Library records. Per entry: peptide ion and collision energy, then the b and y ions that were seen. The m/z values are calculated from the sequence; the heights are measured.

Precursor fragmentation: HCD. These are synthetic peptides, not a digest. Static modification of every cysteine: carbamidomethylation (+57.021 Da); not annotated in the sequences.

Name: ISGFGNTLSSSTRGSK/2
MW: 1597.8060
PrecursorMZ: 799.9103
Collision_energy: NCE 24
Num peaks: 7
597.807 25 y12^2
671.341 25 y13^2
699.852 100 y14^2
743.368 100 y15^2
809.411 75 y8
922.495 50 y9
1194.607 50 y12

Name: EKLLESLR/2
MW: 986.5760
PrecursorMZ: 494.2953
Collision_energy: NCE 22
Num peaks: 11
175.119 5 y1
258.145 14 b2
288.203 3 y2
371.229 27 b3
375.235 23 y3
429.774 20 y7^2
484.313 8 b4
504.278 43 y4
613.356 4 b5
617.362 61 y5
730.446 100 y6

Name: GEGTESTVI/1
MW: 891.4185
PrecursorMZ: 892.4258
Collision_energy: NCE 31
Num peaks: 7
187.071 100 b2
231.170 57 y2
244.093 61 b3
345.140 67 b4
474.183 65 b5
561.215 50 b6
662.263 57 b7

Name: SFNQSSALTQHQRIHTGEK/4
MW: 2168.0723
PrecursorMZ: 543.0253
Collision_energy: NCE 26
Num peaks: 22
147.113 2 y1
235.108 34 b2
349.151 4 b3
445.569 4 y11^3
477.209 3 b4
483.264 4 y12^3
506.943 6 y13^3
535.953 17 y14^3
553.297 6 y9^2
564.241 2 b5
564.964 47 y15^3
571.283 2 y5
607.650 15 y16^3
617.326 6 y10^2
645.665 100 y17^3
667.850 23 y11^2
694.687 2 y18^3
724.392 14 y12^2
759.910 14 y13^2
803.426 23 y14^2
846.942 62 y15^2
910.972 2 y16^2

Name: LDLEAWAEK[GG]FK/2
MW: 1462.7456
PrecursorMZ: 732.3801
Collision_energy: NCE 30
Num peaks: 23
147.113 6 y1
229.118 39 b2
294.181 12 y2
342.202 24 b3
461.743 2 y6^2
471.245 19 b4
497.261 8 y7^2
536.319 21 y3
542.282 16 b5
561.783 3 y8^2
618.325 12 y9^2
665.362 32 y4
675.838 6 y10^2
728.361 7 b6
736.399 79 y5
799.398 5 b7
922.478 100 y6
928.441 2 b8
993.515 93 y7
1122.558 42 y8
1170.579 1 b9
1235.642 12 y9
1350.669 7 y10

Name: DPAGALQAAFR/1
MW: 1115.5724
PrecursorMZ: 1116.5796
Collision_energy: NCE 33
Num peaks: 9
175.119 3 y1
412.183 2 b5
464.262 1 y4
525.267 2 b6
653.325 3 b7
724.362 2 b8
795.400 2 b9
904.500 1 y9
1001.553 100 y10

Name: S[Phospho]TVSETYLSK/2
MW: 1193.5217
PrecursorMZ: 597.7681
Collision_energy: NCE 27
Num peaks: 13
147.113 8 y1
234.145 14 y2
269.053 3 b2
347.229 5 y3
368.122 5 b3
414.211 1 y7^2
463.745 5 y8^2
510.292 6 y4
611.340 14 y5
740.383 14 y6
827.415 100 y7
926.483 22 y8
1027.531 4 y9

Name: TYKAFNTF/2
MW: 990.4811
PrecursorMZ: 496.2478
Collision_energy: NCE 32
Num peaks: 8
166.086 100 y1
265.118 21 b2
267.134 40 y2
464.250 29 b4
611.319 14 b5
725.362 22 b6
727.377 57 y6
826.409 12 b7

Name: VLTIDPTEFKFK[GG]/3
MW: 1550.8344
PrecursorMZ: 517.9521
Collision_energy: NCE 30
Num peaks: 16
213.160 86 b2
314.207 38 b3
342.197 18 y4^2
457.243 8 y6^2
505.769 100 y7^2
536.319 39 y3
542.318 30 b5
563.282 57 y8^2
619.824 9 y9^2
670.348 32 y10^2
683.388 90 y4
812.430 65 y5
869.461 11 b8
913.478 23 y6
1010.531 84 y7
1125.557 63 y8

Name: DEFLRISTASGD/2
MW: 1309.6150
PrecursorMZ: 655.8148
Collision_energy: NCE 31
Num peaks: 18
134.045 61 y1
191.066 100 y2
245.077 70 b2
278.098 77 y3
349.135 14 y4
392.145 24 b3
450.183 6 y5
537.215 5 y6
661.330 40 b5
774.414 25 b6
806.400 35 y8
861.446 38 b7
919.484 26 y9
962.494 43 b8
1033.531 87 b9
1066.553 35 y10
1120.563 48 b10
1177.585 6 b11

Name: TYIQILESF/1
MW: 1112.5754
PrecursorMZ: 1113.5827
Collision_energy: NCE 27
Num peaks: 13
166.086 6 y1
253.118 5 y2
265.118 54 b2
378.202 44 b3
382.161 6 y3
495.245 3 y4
506.261 100 b4
608.329 7 y5
619.345 92 b5
732.429 29 b6
736.388 8 y6
861.472 18 b7
948.504 10 b8

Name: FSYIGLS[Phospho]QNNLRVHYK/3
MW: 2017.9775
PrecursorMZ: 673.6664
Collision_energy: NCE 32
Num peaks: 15
147.113 24 y1
235.108 80 b2
310.176 72 y2
398.171 54 b3
447.235 27 y3
586.320 52 y9^2
669.819 14 y10^2
702.405 18 y5
754.872 100 y12^2
811.414 48 y13^2
815.489 12 y6
892.946 46 y14^2
936.462 31 y15^2
936.943 27 b15^2
1043.574 19 y8